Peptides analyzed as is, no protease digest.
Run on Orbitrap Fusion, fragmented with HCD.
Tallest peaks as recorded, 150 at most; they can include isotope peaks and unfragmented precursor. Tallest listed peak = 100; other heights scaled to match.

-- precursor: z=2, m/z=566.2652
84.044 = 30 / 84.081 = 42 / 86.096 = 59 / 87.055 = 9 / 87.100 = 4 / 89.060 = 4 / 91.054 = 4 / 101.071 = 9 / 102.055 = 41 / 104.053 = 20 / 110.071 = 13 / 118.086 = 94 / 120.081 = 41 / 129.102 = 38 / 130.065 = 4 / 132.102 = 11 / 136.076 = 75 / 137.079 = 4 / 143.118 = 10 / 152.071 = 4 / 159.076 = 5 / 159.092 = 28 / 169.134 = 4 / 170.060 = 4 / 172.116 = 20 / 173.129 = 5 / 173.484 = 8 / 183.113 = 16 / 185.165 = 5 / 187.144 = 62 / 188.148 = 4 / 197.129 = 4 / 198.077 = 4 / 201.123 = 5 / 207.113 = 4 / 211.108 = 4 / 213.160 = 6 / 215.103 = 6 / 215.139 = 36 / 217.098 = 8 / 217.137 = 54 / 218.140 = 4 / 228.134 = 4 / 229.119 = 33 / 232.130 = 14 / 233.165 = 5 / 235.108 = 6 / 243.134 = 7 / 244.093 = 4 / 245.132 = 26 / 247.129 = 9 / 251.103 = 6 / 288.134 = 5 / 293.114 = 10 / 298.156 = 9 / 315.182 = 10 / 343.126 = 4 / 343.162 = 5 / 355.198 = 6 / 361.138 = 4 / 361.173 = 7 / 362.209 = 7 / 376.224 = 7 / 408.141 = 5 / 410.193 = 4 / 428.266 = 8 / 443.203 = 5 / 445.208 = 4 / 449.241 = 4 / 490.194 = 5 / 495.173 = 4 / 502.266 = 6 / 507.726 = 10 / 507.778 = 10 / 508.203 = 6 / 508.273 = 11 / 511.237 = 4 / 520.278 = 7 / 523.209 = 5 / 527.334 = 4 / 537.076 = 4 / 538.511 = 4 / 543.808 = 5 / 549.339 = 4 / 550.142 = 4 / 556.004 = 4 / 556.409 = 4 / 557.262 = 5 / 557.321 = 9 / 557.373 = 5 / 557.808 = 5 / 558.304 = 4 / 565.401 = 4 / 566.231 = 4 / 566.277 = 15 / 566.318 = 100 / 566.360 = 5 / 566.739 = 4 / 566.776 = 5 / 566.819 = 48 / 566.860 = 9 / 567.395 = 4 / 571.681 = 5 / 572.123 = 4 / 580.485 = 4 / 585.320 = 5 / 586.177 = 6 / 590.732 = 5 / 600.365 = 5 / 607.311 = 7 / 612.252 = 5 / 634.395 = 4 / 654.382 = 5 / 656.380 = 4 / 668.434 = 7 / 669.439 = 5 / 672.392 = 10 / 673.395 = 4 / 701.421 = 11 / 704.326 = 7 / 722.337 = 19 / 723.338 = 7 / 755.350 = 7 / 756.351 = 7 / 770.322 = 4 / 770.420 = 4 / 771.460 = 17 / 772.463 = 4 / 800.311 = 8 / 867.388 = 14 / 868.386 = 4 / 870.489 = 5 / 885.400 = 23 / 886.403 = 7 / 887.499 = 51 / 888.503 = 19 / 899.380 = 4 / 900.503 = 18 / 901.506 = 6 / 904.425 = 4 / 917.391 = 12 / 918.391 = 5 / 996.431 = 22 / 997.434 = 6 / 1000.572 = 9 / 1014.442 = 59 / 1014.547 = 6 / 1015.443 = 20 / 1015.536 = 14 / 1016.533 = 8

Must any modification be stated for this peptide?
The answer is no.

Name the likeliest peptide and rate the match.
TLFSASDYEV (almost certain)

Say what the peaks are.
118.09 y1, 247.13 y2, 410.19 y3, 612.25 y5, 770.32 y7, 917.39 y8, 215.14 b2, 362.21 b3, 449.24 b4, 520.28 b5, 607.31 b6, 722.34 b7, 885.40 b8, 1014.44 b9, 229.12 y2-H2O, 899.38 y8-H2O, 197.13 b2-H2O, 502.27 b5-H2O, 704.33 b7-H2O, 867.39 b8-H2O, 996.43 b9-H2O, 187.14 a2, 557.26 p-H2O++, 159.08 internal-SA, 207.11 internal-FS-CO, 217.10 internal-FS-H2O, 235.11 internal-FS, 293.11 internal-YE, 361.14 internal-SASD, 408.14 internal-DYE, 495.17 internal-SDYE, 84.04 imm. E-H2O, 86.10 imm. L/I, 102.06 imm. E, 120.08 imm. F, 136.08 imm. Y, 87.10 imm. L/I 13C, 137.08 imm. Y 13C, 188.15 a2 13C, 723.34 b7 13C, 868.39 b8-H2O 13C, 886.40 b8 13C, 918.39 y8 13C, 997.43 b9-H2O 13C, 1015.44 b9 13C
Another precursor seems to contribute: MLWKLVENV (2+), giving 232.13 y2, 245.13 b2, 361.17 y3, 672.39 b5, 701.42 y6, 771.46 b6, 887.50 y7, 900.50 b7, 1014.55 b8